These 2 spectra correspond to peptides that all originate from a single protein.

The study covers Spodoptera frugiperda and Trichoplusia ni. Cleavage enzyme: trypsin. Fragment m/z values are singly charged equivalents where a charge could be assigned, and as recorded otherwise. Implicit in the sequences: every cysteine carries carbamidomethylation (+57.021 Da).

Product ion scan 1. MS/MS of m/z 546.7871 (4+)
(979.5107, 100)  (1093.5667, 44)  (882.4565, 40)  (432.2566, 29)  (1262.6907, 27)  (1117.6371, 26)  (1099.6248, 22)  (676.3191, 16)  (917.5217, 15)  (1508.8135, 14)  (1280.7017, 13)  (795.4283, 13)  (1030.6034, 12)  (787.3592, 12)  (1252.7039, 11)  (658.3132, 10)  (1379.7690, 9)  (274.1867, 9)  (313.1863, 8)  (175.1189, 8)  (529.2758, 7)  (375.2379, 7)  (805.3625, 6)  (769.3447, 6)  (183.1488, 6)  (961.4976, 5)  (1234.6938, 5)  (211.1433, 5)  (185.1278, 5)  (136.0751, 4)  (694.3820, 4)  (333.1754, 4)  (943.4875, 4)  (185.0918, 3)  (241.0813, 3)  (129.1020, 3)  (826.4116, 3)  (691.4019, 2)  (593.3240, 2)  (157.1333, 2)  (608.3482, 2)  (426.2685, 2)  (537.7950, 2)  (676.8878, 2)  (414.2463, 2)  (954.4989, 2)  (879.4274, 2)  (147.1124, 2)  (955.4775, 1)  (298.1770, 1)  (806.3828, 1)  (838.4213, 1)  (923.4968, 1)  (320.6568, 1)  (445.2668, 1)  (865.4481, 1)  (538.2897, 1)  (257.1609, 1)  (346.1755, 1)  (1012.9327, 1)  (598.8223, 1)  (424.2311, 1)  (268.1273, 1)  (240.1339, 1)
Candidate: LAQLKPEHLSYVEEDGTVR
Match confidence: 0.99
Annotated peaks: 432.2566 y4 | 1262.6907 b11-H2O | 1117.6371 b10 | 1099.6248 b10-H2O | 676.3191 y6 | 917.5217 b8 | 1508.8135 b13 | 1280.7017 b11 | 1030.6034 b9 | 787.3592 y7-H2O | 1252.7039 a11 | 658.3132 y6-H2O | 1379.7690 b12 | 274.1867 y2 | 313.1863 b3 | 175.1189 y1 | 529.2758 y5-H2O | 375.2379 y3 | 805.3625 y7 | 185.1278 b2 | 136.0751 Imm-Y | 157.1333 a2 | 426.2685 b4 | 414.2463 y4-H2O | 257.1609 y2-NH3

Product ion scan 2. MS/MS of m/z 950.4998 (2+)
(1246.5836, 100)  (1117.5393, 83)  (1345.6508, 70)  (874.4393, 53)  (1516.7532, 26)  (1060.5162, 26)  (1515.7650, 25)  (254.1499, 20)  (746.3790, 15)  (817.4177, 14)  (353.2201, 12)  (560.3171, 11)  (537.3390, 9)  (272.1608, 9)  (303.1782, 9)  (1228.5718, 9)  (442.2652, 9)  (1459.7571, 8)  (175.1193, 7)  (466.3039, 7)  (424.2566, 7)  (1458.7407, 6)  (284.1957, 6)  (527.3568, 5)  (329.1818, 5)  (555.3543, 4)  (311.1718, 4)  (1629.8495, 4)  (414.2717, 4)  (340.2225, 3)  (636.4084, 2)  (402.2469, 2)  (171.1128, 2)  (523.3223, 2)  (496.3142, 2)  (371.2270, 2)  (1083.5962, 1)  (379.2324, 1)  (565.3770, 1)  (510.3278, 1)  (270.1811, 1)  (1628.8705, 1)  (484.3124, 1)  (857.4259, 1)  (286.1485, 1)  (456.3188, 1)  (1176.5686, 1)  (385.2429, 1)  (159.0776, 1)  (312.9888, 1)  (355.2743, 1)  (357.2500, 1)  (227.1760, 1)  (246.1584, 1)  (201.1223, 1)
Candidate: ASLLGLVEGWGAGESAVGAR
Match confidence: 0.99
Annotated peaks: 1246.5836 y13 | 1117.5393 y12 | 1345.6508 y14 | 874.4393 y10 | 1060.5162 y11 | 1515.7650 y16 | 254.1499 b3-H2O | 746.3790 y8 | 817.4177 y9 | 560.3171 y6 | 537.3390 b6-H2O | 272.1608 b3 | 303.1782 y3 | 1228.5718 y13-H2O | 442.2652 b5 | 175.1193 y1 | 424.2566 b5-H2O | 1458.7407 y15 | 284.1957 internal-LLG | 527.3568 a6 | 555.3543 b6 | 414.2717 a5 | 636.4084 b7-H2O | 402.2469 y4 | 171.1128 internal-LG | 371.2270 internal-SLLG | 1083.5962 b11 | 270.1811 internal-GLV | 286.1485 y3-NH3 | 385.2429 b4 | 159.0776 b2 | 357.2500 a4 | 227.1760 internal-LL | 246.1584 y2 | 201.1223 internal-SL

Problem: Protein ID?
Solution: Uncharacterized protein LOC113494601 isoform X1 (LOC113494601, A0A7E5VKL8, Trichoplusia ni).

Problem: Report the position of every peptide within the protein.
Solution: ASLLGLVEGWGAGESAVGAR (129-148), LAQLKPEHLSYVEEDGTVR (520-538).

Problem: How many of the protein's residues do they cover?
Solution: 39 of 1153 amino acid residues (3%).